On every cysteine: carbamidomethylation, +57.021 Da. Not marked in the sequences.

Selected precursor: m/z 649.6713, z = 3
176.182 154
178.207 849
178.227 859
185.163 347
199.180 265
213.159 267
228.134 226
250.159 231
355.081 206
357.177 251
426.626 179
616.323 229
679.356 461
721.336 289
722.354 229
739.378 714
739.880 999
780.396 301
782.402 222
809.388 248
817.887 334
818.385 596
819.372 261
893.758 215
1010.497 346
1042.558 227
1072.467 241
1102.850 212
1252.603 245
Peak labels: [(679.356, "y5+"), (780.396, "y6+ +T"), (1010.497, "y8+ +ET"), (739.378, "y11++ +PQK[GG]"), (228.134, "b2+ +VQ"), (357.177, "b3+ +E"), (739.880, "y11++ 13C")]
Candidates:
- VQEIPQK[GG]ETTPFYPR | 90%
Mods: a diglycine remnant of ubiquitin on K7
Formula: C88H135N23O27
Calculated mass: 1945.9898 Da
Error: +1.2 ppm
Intensity explained: 32%
Backbone bonds with an ion: 6 of 14
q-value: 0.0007
Protein's organism: Homo sapiens
Precursor neutral mass: 1945.992 Da
Residues whose order the peaks leave open: V1-Q2, P5-K7, E8-T9, P11-R15

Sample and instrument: Sample origin: Homo sapiens. Recorded for this sample: strain: HEK293T; material: cells; genotype: mysterin RZ finger mutant (H4509A) overexpression; extract: K-ε-GG ubiquitin remnant peptide enrichment. Digestion was done with trypsin. The mass spectrometer used was Orbitrap Fusion Lumos, with HCD as the fragmentation method.